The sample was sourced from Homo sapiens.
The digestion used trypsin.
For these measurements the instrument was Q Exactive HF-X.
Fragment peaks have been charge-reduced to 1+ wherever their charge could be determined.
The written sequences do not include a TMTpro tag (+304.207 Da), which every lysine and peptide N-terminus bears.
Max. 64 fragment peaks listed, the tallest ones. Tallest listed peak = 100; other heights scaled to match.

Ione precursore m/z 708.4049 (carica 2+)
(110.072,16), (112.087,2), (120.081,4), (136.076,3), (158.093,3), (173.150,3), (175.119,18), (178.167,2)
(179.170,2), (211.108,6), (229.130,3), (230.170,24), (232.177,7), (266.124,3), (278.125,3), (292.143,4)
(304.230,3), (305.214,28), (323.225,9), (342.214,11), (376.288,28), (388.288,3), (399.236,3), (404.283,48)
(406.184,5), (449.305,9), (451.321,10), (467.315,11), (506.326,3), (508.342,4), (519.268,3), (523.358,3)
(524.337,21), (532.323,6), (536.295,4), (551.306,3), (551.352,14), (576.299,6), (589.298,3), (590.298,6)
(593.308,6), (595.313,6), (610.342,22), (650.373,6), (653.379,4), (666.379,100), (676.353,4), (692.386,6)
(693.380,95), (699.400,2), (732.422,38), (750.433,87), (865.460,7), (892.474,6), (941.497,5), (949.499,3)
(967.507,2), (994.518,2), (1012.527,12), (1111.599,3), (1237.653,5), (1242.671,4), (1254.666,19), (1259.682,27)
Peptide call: unidentified